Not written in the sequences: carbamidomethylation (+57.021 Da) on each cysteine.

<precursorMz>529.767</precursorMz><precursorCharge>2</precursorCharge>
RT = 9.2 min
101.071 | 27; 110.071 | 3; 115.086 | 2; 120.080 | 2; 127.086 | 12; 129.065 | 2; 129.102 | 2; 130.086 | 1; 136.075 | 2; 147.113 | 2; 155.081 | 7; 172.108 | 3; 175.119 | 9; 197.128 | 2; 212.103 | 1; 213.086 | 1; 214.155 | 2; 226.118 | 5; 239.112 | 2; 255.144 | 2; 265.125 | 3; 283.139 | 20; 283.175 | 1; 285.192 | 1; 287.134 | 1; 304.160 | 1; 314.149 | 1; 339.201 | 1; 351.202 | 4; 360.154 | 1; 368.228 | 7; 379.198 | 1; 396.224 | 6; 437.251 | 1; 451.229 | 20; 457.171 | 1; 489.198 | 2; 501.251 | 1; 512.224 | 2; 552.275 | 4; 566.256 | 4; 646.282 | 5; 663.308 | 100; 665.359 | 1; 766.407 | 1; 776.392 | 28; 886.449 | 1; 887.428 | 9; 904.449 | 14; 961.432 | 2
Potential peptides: {"GPQLPDFER": "99%"}
PTMs: none
Matched intensity: 86%
Observed mass: 1057.519 Da
Fragment ions: y5+ 663.308, y6+ 776.392, immonium Q 101.071, b3+ 283.139, y3+ 451.229, y7+ 904.449, a2+ 127.086, y7-NH3+ 887.428, y1+ 175.119, a4+ 368.228, b2+ 155.081, b4+ 396.224, y5-NH3+ 646.282, internal-PQ 226.118, y4+ 566.256, b3-H2O+ 265.125, immonium F 120.080, a3+ 255.144, internal-PDFE 489.198, internal-PD 213.086, internal-PDF 360.154, y8++ 501.251, b4-NH3+ 379.198, internal-PQL 339.201, y2+ 304.160, y2-NH3+ 287.134

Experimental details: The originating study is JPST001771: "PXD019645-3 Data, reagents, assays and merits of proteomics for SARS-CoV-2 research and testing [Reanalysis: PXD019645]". Experimental condition: material: cells. The protein sample was treated with trypsin for digestion. Recorded on Orbitrap Fusion Lumos.